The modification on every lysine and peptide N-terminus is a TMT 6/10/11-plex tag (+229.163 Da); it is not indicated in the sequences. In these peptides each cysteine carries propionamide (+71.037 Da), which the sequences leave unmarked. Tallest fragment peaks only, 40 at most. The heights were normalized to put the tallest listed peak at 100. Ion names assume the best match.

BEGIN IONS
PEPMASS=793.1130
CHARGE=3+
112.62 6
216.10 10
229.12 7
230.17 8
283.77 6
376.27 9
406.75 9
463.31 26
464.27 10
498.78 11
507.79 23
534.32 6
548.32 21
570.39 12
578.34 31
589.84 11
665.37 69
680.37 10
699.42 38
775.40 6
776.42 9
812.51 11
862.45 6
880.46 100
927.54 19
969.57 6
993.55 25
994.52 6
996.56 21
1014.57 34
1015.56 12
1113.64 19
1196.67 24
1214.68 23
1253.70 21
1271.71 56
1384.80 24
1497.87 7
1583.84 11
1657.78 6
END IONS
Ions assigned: int. SQ (216.10), int. VE (229.12), intact tag (230.17), y1 (376.27), y2 (463.31), b3 (570.39), y3 (578.34), y4 (665.37), b4 (699.42), y5-H2O (775.40), b5 (812.51), y6-H2O (862.45), y6 (880.46), b6 (927.54), y7 (993.55), b7-H2O (996.56), b7 (1014.57), b8 (1113.64), b9-H2O (1196.67), b9 (1214.68), b10-H2O (1253.70), b10 (1271.71), b11 (1384.80), b12 (1497.87)
Peptide: LQVELDSVTGLLSQSDSK, 0.99
Chemical formula: C97[13C]8H179N23[15N]2O36; Bonds covered: 14 of 17; Protein match: Myosin-9 (Myh9, Q8VDD5); Protein's organism: Mus musculus; Observed mass: 2376.317 Da; Residues the ladder does not order: L1-V3, S13-Q14

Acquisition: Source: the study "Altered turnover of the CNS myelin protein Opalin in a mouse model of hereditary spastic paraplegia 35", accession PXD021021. The sample was taken from Mus musculus. Sample details: material: brain myelin; mixed conditions: wild type and FA2H knockout at 6, 13 and 17 months. The protein sample was treated with trypsin for digestion. Note that the instrument was LTQ Orbitrap Velos. These are deconvoluted peaks, so an ion of higher charge, the precursor included, can appear at its 1+ m/z.